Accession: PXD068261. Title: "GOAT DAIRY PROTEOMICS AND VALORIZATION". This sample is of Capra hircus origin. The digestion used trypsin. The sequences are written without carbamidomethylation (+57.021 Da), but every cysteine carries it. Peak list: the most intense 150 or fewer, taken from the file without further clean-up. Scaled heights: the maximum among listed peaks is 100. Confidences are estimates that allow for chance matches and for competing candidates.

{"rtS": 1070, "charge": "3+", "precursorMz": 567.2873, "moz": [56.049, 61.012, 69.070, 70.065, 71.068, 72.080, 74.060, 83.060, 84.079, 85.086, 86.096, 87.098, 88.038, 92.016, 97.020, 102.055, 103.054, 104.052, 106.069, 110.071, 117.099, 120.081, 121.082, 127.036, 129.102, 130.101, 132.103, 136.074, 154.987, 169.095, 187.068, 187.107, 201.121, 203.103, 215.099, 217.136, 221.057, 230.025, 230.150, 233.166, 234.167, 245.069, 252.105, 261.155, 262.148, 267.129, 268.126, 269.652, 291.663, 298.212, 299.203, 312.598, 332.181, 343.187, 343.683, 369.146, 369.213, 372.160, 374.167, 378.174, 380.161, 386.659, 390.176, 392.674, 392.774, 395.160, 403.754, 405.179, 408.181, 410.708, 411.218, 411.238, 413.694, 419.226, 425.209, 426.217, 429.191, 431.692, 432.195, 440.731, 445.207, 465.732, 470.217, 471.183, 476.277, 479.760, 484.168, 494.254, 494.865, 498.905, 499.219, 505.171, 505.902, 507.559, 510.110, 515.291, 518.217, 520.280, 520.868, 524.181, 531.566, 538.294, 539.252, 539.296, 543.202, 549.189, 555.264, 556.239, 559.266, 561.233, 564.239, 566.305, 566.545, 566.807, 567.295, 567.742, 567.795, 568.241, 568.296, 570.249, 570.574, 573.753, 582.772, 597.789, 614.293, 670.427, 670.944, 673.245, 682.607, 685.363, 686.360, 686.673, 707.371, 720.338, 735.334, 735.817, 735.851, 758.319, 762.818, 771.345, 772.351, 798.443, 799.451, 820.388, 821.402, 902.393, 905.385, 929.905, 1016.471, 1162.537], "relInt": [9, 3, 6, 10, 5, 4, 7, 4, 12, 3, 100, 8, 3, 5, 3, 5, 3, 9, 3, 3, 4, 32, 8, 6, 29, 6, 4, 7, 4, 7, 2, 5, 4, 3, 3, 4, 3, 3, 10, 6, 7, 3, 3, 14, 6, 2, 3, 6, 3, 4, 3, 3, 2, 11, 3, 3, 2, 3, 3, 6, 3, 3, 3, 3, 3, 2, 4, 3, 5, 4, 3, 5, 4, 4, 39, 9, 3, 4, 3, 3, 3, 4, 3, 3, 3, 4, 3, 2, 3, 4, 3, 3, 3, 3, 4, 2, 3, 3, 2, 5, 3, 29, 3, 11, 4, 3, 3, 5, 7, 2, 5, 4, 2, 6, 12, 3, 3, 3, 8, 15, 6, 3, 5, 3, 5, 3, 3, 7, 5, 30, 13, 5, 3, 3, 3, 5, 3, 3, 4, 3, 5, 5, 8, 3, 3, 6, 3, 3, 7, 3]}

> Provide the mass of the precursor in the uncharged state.
Subtract 1.00728 from the m/z and multiply the result by 3: 1698.840 Da.

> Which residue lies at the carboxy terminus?
R = arginine.

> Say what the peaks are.
y2 at 262.148, y3 at 425.209, y4 at 538.294, y4^2 at 269.652, y5 at 685.363, y5^2 at 343.187, y6 at 798.443, y12^2 at 735.851, b2 at 230.150, b7 at 771.345, b8 at 902.393, b10 at 1162.537, y3-NH3 at 408.181, y4-H2O at 520.280, a1 at 74.060, a3 at 299.203, int. PA at 169.095, int. AD at 187.068, int. PADEEM at 673.245, Imm-P at 70.065, Imm-K-NH3 at 84.079, Imm-L/I at 86.096, Imm-D at 88.038, Imm-E at 102.055, Imm-M at 104.052, Imm-F at 120.081, Imm-Y at 136.074, Imm-L/I M+1 at 87.098, y4 M+1 at 539.296, y5 M+1 at 686.360

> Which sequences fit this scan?
TKPADEEMLFIYSR
ID confidence: firm, 99%

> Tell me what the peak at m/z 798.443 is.
m/z 798.443, ion y6, the last 6 residues (LFIYSR), charge 1+.

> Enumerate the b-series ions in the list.
b2, b7, b8 and b10.

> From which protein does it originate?
Acyl-CoA-binding protein (DBI, A0A8C2XT85), residues 18 to 31.

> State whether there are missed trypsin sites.
The peptide contains none.